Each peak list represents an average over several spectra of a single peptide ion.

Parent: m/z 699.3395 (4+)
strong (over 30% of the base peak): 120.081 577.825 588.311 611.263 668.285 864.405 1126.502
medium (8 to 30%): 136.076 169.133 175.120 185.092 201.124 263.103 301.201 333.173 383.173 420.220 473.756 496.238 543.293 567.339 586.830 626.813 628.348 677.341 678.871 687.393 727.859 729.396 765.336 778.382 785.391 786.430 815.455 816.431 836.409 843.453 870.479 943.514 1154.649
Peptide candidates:
1) (+144.10)-GMYDGPVFDLTTTPK(+144.10)GGT(+79.97)PAGSTR, 99%
PTMs: an iTRAQ 4-plex tag on the N-terminus, an iTRAQ 4-plex tag on K15 and phosphorylation on T18; Elemental formula: C113[13C]6H189N30[15N]2O41PS; Bonds covered: 14 of 23; Protein match: Dihydropyrimidinase-related protein 3 (Dpysl3, Q62188); Residues: 497-520; Taxon: Mus musculus; Order not shown by the fragments: G1-M2, F8-D9, P14-T18, P19-A20, G21-T23
Interpreted peaks:
ion	m/z
y1	175.120
y4	420.220
y6	588.311
y11++	626.813
y12++	677.341
y13++	727.859
y14++	778.382
b2	333.173
b3	496.238
b4	611.263
b5	668.285
b6	765.336
b7	864.405
b9	1126.502
y9-H3PO4	785.391
y11-H3PO4	1154.649
y11-H3PO4++	577.825
y12-H3PO4++	628.348
y13-H3PO4++	678.871
y14-H3PO4++	729.396
y16-H3PO4++	843.453
a7	836.409
int FD	263.103
immonium F	120.081
immonium Y	136.076

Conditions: Taxon: Mus musculus. Fragmentation = HCD.